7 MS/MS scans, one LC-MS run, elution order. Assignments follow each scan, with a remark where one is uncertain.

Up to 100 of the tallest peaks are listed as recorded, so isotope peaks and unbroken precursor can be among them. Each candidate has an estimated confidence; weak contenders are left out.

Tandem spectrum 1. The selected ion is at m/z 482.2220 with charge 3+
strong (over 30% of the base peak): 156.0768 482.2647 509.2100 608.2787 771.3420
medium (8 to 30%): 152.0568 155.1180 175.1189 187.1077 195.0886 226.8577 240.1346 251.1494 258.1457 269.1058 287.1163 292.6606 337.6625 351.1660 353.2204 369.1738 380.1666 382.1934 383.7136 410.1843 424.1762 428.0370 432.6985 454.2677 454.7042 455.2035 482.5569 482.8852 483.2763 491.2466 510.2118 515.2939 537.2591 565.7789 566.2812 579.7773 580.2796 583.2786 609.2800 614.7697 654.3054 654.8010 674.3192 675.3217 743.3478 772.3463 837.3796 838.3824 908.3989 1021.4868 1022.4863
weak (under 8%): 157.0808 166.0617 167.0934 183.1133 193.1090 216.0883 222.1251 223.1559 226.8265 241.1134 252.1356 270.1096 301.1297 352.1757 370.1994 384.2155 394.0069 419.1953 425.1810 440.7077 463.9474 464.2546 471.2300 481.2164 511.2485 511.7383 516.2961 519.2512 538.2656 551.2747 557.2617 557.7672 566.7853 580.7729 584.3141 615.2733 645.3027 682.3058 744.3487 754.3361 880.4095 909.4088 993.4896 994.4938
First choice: HGGQEVYHIHMH, 99%
Mass error: -1.7 ppm; Residues whose order the peaks leave open: G3-Q4
Fragment annotation:
156.0768,y1
287.1163,y2
424.1762,y3
537.2591,y4
674.3192,y5
337.6625,y5²⁺
837.3796,y6
419.1953,y6²⁺
654.3054,y11²⁺
195.0886,b2
380.1666,b4
509.2100,b5
608.2787,b6
771.3420,b7
908.3989,b8
454.7042,b8²⁺
1021.4868,b9
511.2485,b9²⁺
579.7773,b10²⁺
645.3027,b11²⁺
269.1058,y2-H2O
519.2512,y4-H2O
167.0934,a2
352.1757,a4
481.2164,a5
580.2796,a6
743.3478,a7
880.4095,a8
993.4896,a9
223.1559,internal-HI-CO
251.1494,internal-HI
301.1297,internal-YH
382.1934,internal-IHM
551.2747,internal-YHIH
157.0808,y1 M+1
270.1096,y2-H2O M+1
425.1810,y3 M+1
455.2035,b8²⁺ M+1
510.2118,b5 M+1
538.2656,y4 M+1
609.2800,b6 M+1
654.8010,y11²⁺ M+1
675.3217,y5 M+1
744.3487,a7 M+1
772.3463,b7 M+1
838.3824,y6 M+1
909.4088,b8 M+1
994.4938,a9 M+1
1022.4863,b9 M+1

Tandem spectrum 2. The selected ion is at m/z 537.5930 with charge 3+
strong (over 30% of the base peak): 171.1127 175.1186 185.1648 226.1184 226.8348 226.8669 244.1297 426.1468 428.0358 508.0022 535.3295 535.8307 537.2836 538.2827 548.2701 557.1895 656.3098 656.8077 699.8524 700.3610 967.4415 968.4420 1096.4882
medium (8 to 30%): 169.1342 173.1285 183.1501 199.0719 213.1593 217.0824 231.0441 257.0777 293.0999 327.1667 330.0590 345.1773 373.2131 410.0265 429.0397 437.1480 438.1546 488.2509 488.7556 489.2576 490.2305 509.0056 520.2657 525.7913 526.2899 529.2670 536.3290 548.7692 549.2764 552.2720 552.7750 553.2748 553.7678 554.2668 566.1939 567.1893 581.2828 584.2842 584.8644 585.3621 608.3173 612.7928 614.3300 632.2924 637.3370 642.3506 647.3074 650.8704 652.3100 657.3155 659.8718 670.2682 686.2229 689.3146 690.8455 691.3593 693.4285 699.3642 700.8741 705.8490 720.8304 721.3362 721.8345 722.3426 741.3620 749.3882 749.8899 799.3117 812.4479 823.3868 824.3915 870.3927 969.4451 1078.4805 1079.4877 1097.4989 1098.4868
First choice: AVTDKPSLLMC(+305.07)K, 40%; alternatively something unlisted, 60%
Fragment annotation:
686.2229,y3
799.3117,y4
1096.4882,y7
612.7928,y8²⁺
720.8304,y10²⁺
171.1127,b2
699.3642,b7
812.4479,b8
1078.4805,y7-H2O
721.3362,y10²⁺ M+1
721.8345,y10²⁺ M+2
722.3426,y10²⁺ M+3
1079.4877,y7-H2O M+1
1097.4989,y7 M+1

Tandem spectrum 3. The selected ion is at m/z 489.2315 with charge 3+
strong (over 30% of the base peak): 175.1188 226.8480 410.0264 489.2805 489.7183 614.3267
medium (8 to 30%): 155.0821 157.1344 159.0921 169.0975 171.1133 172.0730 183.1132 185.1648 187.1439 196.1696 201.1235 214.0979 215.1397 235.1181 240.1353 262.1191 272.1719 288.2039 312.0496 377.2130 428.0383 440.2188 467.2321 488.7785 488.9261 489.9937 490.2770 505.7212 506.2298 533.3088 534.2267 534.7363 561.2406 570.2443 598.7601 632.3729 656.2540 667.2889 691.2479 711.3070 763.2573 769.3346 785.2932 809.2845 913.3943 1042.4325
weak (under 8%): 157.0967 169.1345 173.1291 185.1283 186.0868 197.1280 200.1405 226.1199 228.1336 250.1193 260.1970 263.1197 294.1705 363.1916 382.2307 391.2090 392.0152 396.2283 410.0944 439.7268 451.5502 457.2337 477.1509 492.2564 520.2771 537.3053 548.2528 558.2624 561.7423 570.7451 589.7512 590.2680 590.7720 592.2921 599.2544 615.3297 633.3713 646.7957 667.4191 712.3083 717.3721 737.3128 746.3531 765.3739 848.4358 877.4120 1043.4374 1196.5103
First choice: VGIGPGSIC(+305.07)TTR, 40%; alternatively something unlisted, 60%
Fragment annotation:
175.1188,y1
377.2130,y3
785.2932,y4
1042.4325,y7
570.2443,y8²⁺
1196.5103,y9
598.7601,y9²⁺
157.0967,b2
561.2406,y8-H2O²⁺
589.7512,y9-H2O²⁺
646.7957,y10-NH3²⁺
561.7423,y8-H2O²⁺ M+1
570.7451,y8²⁺ M+1
1043.4374,y7 M+1

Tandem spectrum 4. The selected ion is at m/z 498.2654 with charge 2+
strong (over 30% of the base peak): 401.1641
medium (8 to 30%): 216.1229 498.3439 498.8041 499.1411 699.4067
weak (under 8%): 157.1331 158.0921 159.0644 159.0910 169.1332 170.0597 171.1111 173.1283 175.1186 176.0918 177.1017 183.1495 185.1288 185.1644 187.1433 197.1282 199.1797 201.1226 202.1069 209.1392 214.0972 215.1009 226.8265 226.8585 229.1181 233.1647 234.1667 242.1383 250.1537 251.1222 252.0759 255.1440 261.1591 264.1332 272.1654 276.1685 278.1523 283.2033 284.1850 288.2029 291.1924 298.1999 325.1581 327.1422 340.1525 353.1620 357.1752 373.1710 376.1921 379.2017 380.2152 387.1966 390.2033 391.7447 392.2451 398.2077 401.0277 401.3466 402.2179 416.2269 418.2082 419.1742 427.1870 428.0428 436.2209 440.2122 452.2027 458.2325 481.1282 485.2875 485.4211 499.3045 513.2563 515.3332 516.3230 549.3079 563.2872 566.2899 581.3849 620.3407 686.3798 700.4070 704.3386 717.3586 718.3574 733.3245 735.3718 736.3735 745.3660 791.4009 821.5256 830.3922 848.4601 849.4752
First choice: FIDALGTMK, 90%
Mass error: +0.5 ppm; Residues whose order the peaks leave open: M8-K9
Fragment annotation:
278.1523,y2
379.2017,y3
436.2209,y4
549.3079,y5
620.3407,y6
735.3718,y7
848.4601,y8
261.1591,b2
376.1921,b3
418.2082,y4-H2O
717.3586,y7-H2O
233.1647,a2
234.1667,a2 M+1
718.3574,y7-H2O M+1
736.3735,y7 M+1

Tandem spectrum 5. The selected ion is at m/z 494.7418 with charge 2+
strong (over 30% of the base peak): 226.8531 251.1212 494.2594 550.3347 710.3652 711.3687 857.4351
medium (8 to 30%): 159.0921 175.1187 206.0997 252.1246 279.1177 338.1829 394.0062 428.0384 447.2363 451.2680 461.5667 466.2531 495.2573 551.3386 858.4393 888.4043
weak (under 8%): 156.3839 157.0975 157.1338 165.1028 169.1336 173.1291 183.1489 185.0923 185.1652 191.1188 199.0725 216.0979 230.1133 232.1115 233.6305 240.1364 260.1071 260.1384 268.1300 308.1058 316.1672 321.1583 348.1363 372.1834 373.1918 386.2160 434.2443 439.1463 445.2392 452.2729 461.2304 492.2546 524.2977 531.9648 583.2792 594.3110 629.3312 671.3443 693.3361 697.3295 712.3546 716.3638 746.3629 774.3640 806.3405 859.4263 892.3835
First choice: MFC(+57.02)VIYR, 99%
Mass error: +2.0 ppm; Residues whose order the peaks leave open: none
Fragment annotation:
175.1187,y1
338.1829,y2
451.2680,y3
550.3347,y4
710.3652,y5
857.4351,y6
279.1177,b2
439.1463,b3
321.1583,y2-NH3
434.2443,y3-NH3
693.3361,y5-NH3
251.1212,a2
232.1115,internal-C(+57.02)V-CO
260.1071,internal-C(+57.02)V
308.1058,internal-FC(+57.02)
373.1918,internal-C(+57.02)VI
252.1246,a2 M+1
452.2729,y3 M+1
551.3386,y4 M+1
711.3687,y5 M+1
858.4393,y6 M+1

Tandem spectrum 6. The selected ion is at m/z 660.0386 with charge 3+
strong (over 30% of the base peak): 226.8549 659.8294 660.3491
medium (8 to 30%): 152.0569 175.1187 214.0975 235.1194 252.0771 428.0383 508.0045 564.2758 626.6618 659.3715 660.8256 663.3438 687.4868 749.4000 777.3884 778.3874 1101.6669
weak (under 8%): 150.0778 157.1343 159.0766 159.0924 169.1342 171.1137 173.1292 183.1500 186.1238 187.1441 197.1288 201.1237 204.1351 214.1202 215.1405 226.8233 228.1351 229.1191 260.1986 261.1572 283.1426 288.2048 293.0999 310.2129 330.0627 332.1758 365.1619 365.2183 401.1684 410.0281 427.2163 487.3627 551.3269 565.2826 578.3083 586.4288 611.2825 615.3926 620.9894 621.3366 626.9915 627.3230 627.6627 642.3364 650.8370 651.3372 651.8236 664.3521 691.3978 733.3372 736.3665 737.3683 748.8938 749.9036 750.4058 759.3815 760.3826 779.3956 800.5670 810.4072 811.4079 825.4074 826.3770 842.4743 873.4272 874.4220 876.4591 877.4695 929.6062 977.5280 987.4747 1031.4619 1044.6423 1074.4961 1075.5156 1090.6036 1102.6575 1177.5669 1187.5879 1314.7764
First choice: HPSEIVNVGDEITVKVLK isolated at M+1, 99%
Residues whose order the peaks leave open: H1-P2, S3-I5, K15-V16, L17-K18
Fragment annotation:
260.1986,y2
487.3627,y4
586.4288,y5
687.4868,y6
800.5670,y7
929.6062,y8
1044.6423,y9
1101.6669,y10
551.3269,y10²⁺
1314.7764,y12
235.1194,b2
564.2758,b5
663.3438,b6
332.1758,b6²⁺
777.3884,b7
876.4591,b8
1177.5669,b11
759.3815,b7-H2O
1031.4619,b10-NH3
749.4000,a7
401.1684,internal-VGDE
565.2826,b5 M+1
664.3521,b6 M+1
750.4058,a7 M+1
760.3826,b7-H2O M+1
778.3874,b7 M+1
779.3956,b7 M+2
877.4695,b8 M+1

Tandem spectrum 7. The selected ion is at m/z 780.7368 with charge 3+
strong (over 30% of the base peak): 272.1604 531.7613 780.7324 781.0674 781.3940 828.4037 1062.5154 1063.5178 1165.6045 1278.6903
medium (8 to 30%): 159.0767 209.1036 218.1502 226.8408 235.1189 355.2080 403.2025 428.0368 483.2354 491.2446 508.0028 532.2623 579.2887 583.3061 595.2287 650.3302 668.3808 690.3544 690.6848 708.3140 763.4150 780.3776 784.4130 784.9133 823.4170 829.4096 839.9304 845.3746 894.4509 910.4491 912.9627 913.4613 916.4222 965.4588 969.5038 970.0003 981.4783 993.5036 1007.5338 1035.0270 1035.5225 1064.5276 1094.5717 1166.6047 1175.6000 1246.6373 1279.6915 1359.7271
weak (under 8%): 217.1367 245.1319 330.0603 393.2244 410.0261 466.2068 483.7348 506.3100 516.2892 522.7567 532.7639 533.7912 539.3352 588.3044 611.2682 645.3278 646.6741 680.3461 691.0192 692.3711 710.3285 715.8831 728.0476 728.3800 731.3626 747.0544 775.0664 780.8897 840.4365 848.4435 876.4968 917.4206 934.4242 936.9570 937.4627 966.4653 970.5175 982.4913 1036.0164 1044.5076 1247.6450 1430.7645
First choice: TGIMLEQHAIAIPHC(+57.02)EAIHAK, 99%
Mass error: +0.3 ppm; Residues whose order the peaks leave open: A20-K21
Fragment annotation:
218.1502,y2
355.2080,y3
539.3352,y5
668.3808,y6
828.4037,y7
965.4588,y8
483.2354,y8²⁺
1062.5154,y9
531.7613,y9²⁺
1175.6000,y10
588.3044,y10²⁺
1246.6373,y11
1359.7271,y12
1430.7645,y13
715.8831,y13²⁺
784.4130,y14²⁺
848.4435,y15²⁺
912.9627,y16²⁺
969.5038,y17²⁺
1035.0270,y18²⁺
690.3544,y18³⁺
728.0476,y19³⁺
747.0544,y20³⁺
159.0767,b2
272.1604,b3
403.2025,b4
516.2892,b5
645.3278,b6
910.4491,b8
981.4783,b9
491.2446,b9²⁺
1094.5717,b10
1165.6045,b11
583.3061,b11²⁺
1278.6903,b12
936.9570,b17²⁺
993.5036,b18²⁺
1044.5076,y9-H2O
522.7567,y9-H2O²⁺
839.9304,y15-NH3²⁺
780.7324,prec³⁺
209.1036,internal-HA
217.1367,internal-IM-CO
235.1189,internal-PH
245.1319,internal-IM
393.2244,internal-HAIA
466.2068,internal-EQHA
595.2287,internal-PHC(+57.02)EA
708.3140,internal-PHC(+57.02)EAI
483.7348,y8²⁺ M+1
532.2623,y9²⁺ M+1
532.7639,y9²⁺ M+2
690.6848,y18³⁺ M+1
691.0192,y18³⁺ M+2
728.3800,y19³⁺ M+1
781.0674,prec³⁺ M+1
784.9133,y14²⁺ M+1
829.4096,y7 M+1
840.4365,y15-NH3²⁺ M+1
913.4613,y16²⁺ M+1
937.4627,b17²⁺ M+1
966.4653,y8 M+1
970.0003,y17²⁺ M+1
1035.5225,y18²⁺ M+1
1036.0164,y18²⁺ M+2
1063.5178,y9 M+1
1064.5276,y9 M+2
1166.6047,b11 M+1
1247.6450,y11 M+1
1279.6915,b12 M+1

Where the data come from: The sample comes from Escherichia coli. Sample details: material: cells. The sample was digested using trypsin. The method of fragmentation was HCD.